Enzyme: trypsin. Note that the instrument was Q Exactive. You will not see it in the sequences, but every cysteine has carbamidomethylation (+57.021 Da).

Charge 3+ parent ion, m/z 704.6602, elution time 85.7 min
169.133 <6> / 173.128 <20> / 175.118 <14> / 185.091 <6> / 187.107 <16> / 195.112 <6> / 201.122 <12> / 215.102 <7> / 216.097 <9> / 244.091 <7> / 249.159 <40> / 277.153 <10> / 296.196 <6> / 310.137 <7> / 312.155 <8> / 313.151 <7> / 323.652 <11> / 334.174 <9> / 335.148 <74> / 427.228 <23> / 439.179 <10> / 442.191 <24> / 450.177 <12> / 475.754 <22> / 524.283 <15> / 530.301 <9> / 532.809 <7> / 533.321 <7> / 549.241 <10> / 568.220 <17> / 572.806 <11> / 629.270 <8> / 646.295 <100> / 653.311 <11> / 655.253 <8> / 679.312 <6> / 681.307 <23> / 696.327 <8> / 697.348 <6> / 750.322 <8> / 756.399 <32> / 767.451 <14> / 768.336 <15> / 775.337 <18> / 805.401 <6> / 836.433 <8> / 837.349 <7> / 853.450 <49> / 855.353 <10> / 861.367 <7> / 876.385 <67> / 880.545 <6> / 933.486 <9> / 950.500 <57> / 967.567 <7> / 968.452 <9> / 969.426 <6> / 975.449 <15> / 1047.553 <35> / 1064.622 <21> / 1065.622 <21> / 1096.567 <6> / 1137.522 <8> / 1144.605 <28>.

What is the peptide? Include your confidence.
YIGFSQPTNEVTEPVDCR
ID confidence: 99%

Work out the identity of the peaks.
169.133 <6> [n/a] / 173.128 <20> [n/a] / 175.118 <14> [y1] / 185.091 <6> [n/a] / 187.107 <16> [n/a] / 195.112 <6> [n/a] / 201.122 <12> [n/a] / 215.102 <7> [n/a] / 216.097 <9> [n/a] / 244.091 <7> [n/a] / 249.159 <40> [a2] / 277.153 <10> [b2] / 296.196 <6> [n/a] / 310.137 <7> [n/a] / 312.155 <8> [internal PVD] / 313.151 <7> [internal SQP] / 323.652 <11> [y5^2] / 334.174 <9> [b3] / 335.148 <74> [y2] / 427.228 <23> [n/a] / 439.179 <10> [n/a] / 442.191 <24> [internal PTNE] / 450.177 <12> [y3] / 475.754 <22> [n/a] / 524.283 <15> [n/a] / 530.301 <9> [n/a] / 532.809 <7> [n/a] / 533.321 <7> [n/a] / 549.241 <10> [y4] / 568.220 <17> [n/a] / 572.806 <11> [n/a] / 629.270 <8> [y5-NH3] / 646.295 <100> [y5] / 653.311 <11> [n/a] / 655.253 <8> [n/a] / 679.312 <6> [b6-NH3] / 681.307 <23> [n/a] / 696.327 <8> [b6] / 697.348 <6> [n/a] / 750.322 <8> [n/a] / 756.399 <32> [n/a] / 767.451 <14> [n/a] / 768.336 <15> [n/a] / 775.337 <18> [y6] / 805.401 <6> [n/a] / 836.433 <8> [n/a] / 837.349 <7> [n/a] / 853.450 <49> [n/a] / 855.353 <10> [n/a] / 861.367 <7> [n/a] / 876.385 <67> [y7] / 880.545 <6> [n/a] / 933.486 <9> [n/a] / 950.500 <57> [n/a] / 967.567 <7> [n/a] / 968.452 <9> [n/a] / 969.426 <6> [n/a] / 975.449 <15> [y8] / 1047.553 <35> [n/a] / 1064.622 <21> [n/a] / 1065.622 <21> [n/a] / 1096.567 <6> [n/a] / 1137.522 <8> [b10] / 1144.605 <28> [n/a].

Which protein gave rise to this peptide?
Integrin alpha second immunoglobulin-like domain-containing protein (MEDL_62711, A0A8S3UYC4), residues 1255 to 1272.

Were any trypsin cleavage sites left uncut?
Zero.

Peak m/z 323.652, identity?
The peak at m/z 323.652 belongs to y5^2, i.e. the last 5 residues (PVDCR), charge 2+.